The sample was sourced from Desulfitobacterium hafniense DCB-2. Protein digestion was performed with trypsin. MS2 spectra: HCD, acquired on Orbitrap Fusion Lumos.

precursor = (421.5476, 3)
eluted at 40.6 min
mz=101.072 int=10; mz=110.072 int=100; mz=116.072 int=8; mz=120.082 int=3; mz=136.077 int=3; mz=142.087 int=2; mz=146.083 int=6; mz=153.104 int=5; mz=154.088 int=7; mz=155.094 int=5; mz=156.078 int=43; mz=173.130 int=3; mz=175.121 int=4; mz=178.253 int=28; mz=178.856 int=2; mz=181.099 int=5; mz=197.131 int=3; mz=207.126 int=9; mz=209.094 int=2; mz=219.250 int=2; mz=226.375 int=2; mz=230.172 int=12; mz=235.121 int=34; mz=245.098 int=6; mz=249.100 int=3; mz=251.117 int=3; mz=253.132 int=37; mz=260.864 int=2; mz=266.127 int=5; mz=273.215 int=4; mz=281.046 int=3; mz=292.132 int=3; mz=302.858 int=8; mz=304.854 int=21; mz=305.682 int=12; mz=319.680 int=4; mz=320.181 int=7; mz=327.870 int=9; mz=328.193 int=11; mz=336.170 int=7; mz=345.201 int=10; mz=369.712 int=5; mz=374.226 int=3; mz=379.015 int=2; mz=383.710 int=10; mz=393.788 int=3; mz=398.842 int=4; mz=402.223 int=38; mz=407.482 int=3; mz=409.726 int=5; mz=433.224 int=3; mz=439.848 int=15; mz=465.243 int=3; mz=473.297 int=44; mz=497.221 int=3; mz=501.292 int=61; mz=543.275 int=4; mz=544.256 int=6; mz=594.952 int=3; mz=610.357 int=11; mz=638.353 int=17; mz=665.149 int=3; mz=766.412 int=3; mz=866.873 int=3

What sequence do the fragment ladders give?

The precursor m/z of 421.5476 at charge 3+ translates to a neutral mass of 1261.621 Da.

y series | from C-terminus | start H2O + H+ (19.018):
y1 156.078: +137.060 = H
y2 253.132: +97.054 = P
y4 497.221: +244.089 = tentatively D + E, or M(+15.99) + P, order unknown
MH+ minus the last y ion: 765.41 = residues not identified by this step

b ladder, starting at 1.007 for a proton, read from the N-terminus:
b1 345.201: +344.194 = D with the terminal +229.16
b2 402.223: +57.022 = G
b3 501.292: +99.069 = V
b4 638.353: +137.061 = H
b5 766.412: +128.059 = Q

Putting the steps together: [TMT6plex]-DGVHQ[gap 244.089]PH. This is not a full sequence.

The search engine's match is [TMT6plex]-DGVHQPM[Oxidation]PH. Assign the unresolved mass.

PM[Oxidation] accounts for the 244.089 gap (calc. 244.088).
Whole peptide: calculated 1261.608 Da, measured 1261.621.

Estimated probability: 85%
Other possibilities: [TMT6plex]-DGVHQP[Oxidation]MPH, probability 10%
Assigned peaks for the first candidate: imm. Q (101.072) | imm. H (110.072) | y1 (156.078) | intact tag (230.172) | y2-H2O (235.121) | internal-PM[Oxidation] (245.098) | y2 (253.132) | internal-HQ (266.127) | b4++ (319.680) | y3-CH4SO (336.170) | b1 (345.201) | a2 (374.226) | b5++ (383.710) | b2 (402.223) | y4-CH4SO (433.224) | a3 (473.297) | y4 (497.221) | b3 (501.292) | a4 (610.357) | b4 (638.353) | b5 (766.412)